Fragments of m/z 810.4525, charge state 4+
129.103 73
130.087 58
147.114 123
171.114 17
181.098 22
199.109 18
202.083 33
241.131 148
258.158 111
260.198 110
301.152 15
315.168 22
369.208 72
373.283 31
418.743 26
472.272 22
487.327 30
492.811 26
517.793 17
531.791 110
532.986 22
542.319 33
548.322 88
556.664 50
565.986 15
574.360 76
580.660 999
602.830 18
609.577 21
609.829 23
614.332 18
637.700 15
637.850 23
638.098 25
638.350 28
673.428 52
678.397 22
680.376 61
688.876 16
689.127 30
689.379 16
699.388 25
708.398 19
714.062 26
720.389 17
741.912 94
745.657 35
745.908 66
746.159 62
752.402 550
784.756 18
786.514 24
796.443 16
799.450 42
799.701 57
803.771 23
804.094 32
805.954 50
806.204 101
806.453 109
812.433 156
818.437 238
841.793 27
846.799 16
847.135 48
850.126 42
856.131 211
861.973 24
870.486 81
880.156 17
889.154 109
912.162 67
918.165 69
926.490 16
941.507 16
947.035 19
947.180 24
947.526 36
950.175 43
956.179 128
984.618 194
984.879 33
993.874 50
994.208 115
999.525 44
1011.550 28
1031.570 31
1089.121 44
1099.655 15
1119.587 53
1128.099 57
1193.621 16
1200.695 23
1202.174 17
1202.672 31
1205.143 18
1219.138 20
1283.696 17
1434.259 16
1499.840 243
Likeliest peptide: TRPPERVPEPVRPIN[Deamidated]GIETDPTLVSNLLK
Match probability: 0.80
Measured neutral mass: 3237.781 Da
Fragment annotation: y1-H2O+ = 129.103 | y1-NH3+ = 130.087 | y1+ = 147.114 | internal GI = 171.114 | internal PT-H2O = 181.098 | internal PT = 199.109 | internal SN = 202.083 | b2-NH3+ = 241.131 | b2+ = 258.158 | y2+ = 260.198 | internal VSN = 301.152 | internal SNL = 315.168 | b6++ = 369.208 | y3+ = 373.283 | b7++ = 418.743 | b12+++ = 472.272 | y4+ = 487.327 | y9++ = 492.811 | b9++ = 531.791 | b14+++ = 542.319 | y5+ = 574.360 | b15+++ = 580.660 | y6+ = 673.428 | internal PVRPIN[Deamidated] = 678.397 | b18+++ = 680.376 | b12-NH3++ = 699.388 | b19+++ = 714.062 | b6-NH3+ = 720.389 | y14-NH3++ = 741.912 | b20+++ = 752.402 | b21+++ = 784.756 | y7+ = 786.514 | p-H2O++++ = 805.954 | p-NH3++++ = 806.204 | p-NH3++++ 13C = 806.453 | b22+++ = 818.437 | b23+++ = 856.131 | b15-NH3++ = 861.973 | b15++ = 870.486 | b24+++ = 889.154 | b25+++ = 918.165 | b17-NH3++ = 947.035 | b26+++ = 956.179 | y9+ = 984.618 | b27+++ = 993.874 | b27+++ 13C = 994.208 | b18-NH3++ = 1011.550 | b28+++ = 1031.570 | y20++ = 1089.121 | b20-NH3++ = 1119.587 | b20++ = 1128.099 | y11+ = 1200.695 | y22++ = 1202.174 | y22++ 13C = 1202.672 | b23++ = 1283.696 | y14+ = 1499.840

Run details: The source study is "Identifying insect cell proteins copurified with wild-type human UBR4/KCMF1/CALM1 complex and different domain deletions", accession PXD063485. The sample was prepared from Trichoplusia ni. The protein sample was treated with trypsin for digestion. These are HCD spectra acquired on Orbitrap Exploris 480.